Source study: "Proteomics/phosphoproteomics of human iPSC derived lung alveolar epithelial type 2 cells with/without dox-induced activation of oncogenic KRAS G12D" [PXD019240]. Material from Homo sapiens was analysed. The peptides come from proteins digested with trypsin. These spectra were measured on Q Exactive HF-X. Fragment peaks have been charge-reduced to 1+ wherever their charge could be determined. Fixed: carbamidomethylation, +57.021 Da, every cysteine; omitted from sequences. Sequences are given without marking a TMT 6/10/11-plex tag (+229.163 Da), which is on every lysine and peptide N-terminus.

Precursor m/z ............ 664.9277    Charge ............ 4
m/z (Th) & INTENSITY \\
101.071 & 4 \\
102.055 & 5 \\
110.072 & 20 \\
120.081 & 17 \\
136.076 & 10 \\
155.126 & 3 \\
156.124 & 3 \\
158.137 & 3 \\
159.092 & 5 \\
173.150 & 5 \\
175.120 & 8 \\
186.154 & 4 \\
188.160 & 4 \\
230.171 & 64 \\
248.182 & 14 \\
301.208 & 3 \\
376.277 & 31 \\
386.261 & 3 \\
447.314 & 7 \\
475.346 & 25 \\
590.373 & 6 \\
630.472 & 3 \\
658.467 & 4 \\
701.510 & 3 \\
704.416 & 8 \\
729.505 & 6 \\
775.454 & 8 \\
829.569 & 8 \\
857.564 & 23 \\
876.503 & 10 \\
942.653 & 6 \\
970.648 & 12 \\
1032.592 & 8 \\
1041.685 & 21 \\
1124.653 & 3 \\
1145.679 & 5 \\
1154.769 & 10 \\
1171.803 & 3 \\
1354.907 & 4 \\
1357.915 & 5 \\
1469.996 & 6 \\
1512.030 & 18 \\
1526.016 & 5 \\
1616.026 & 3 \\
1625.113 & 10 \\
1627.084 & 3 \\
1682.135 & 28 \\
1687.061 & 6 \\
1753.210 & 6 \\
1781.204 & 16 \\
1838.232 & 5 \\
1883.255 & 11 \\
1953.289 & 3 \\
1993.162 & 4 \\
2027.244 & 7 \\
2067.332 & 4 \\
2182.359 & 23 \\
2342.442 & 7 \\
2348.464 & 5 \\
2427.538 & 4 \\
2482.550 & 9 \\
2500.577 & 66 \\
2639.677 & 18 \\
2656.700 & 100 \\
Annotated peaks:
* 101.071 = immonium Q
* 230.171 = cleaved tag
* 301.208 = b1
* 376.277 = y1
* 475.346 = y2
* 590.373 = y3
* 630.472 = a2
* 658.467 = b2
* 701.510 = a3
* 704.416 = y4
* 729.505 = b3
* 775.454 = y5
* 829.569 = a4
* 857.564 = b4
* 876.503 = y6
* 942.653 = a5
* 970.648 = b5
* 1032.592 = y8
* 1041.685 = b6
* 1145.679 = y9
* 1154.769 = b7
* 1512.030 = b8
* 1616.026 = y11
* 1625.113 = b9
* 1682.135 = b10
* 1687.061 = y12
* 1753.210 = a11
* 1781.204 = b11
* 1953.289 = b13
* 2067.332 = b14
* 2182.359 = b15
* 2656.700 = precursor
Putative peptide: AKAQIALKLGVTANDVK 0.99
Modifications: only the fixed ones
Molecular formula: C109[13C]16H218N26[15N]4O31
Theoretical neutral mass: 2655.6822 Da
Intensity explained: 64%
Bonds covered: 16 of 16
From protein: Malate dehydrogenase, cytoplasmic (MDH1, P40925)
Taxon: Homo sapiens
Observed mass: 2655.682 Da
Stretches of unproven order: none